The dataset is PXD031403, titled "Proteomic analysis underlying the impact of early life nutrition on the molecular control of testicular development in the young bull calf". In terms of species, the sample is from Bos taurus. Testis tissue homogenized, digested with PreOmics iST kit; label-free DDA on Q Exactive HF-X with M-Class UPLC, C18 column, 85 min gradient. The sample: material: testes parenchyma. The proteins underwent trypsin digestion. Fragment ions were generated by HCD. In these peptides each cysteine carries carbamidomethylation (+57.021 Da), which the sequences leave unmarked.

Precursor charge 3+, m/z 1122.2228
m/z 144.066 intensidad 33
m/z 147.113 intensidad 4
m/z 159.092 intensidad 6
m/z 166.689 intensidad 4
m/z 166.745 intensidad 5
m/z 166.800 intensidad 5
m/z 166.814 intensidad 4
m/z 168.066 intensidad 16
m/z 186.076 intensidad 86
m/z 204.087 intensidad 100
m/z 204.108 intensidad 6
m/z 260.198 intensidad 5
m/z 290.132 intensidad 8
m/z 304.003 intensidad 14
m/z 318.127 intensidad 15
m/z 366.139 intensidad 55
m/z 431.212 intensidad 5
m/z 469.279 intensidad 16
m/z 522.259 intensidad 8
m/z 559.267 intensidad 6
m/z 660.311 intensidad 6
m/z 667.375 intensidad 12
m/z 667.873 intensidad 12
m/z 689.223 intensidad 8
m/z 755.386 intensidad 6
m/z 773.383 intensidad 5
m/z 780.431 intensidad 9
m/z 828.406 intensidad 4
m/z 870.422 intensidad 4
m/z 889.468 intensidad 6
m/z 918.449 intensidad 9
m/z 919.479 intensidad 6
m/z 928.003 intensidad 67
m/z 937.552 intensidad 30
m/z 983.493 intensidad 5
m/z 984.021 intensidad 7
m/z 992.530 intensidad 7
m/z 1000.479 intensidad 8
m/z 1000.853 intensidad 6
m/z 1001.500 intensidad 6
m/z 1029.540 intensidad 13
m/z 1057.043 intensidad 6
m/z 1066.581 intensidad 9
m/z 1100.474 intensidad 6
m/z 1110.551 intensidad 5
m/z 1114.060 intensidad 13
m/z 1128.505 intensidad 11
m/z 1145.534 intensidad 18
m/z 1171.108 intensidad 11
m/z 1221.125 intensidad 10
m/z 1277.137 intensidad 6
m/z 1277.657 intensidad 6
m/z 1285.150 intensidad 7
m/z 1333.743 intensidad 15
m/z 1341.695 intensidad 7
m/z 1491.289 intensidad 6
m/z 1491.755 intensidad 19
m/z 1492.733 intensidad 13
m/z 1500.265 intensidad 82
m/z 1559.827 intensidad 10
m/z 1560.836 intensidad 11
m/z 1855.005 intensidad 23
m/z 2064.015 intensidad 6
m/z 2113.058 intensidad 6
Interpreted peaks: {"147.11": "y1 +K", "260.20": "y2 +L", "937.55": "y8", "469.28": "y8++", "1066.58": "y9 +E", "1333.74": "y12 +PAV", "667.38": "y12++", "1559.83": "y14 +PE", "780.43": "y14++", "1855.01": "y17 +PPT", "928.00": "y17++", "992.53": "y18++ +E", "2113.06": "y19 +E", "1057.04": "y19++", "1114.06": "y20++ +N", "1221.13": "y22++ +TL", "1285.15": "y23++ +Q", "1341.70": "y24++ +L", "318.13": "b2 +WM", "431.21": "b3 +L", "559.27": "b4 +Q", "660.31": "b5 +T", "1145.53": "b9", "919.48": "y17-NH3++", "984.02": "y18-NH3++", "755.39": "b6-H2O", "870.42": "b7-NH3", "1128.51": "b9-NH3", "290.13": "a2", "144.07": "oxonium HexNAc fragment", "168.07": "oxonium HexNAc-2H2O", "186.08": "oxonium HexNAc-H2O", "204.09": "oxonium HexNAc", "366.14": "oxonium HexHexNAc", "1500.27": "Y0++", "522.26": "internal-PPTPE", "159.09": "immonium W", "667.87": "y12++ 13C", "1560.84": "y14 13C"}
Assignment: WMLQTLNEEPPTPEPAVEPPRTPELK, carrying O-linked sugar of composition HexNAc1Hex1 (+365.132 Da) at an undetermined site
Certainty: 90%
Close rivals: -
Observed mass: 3363.647 Da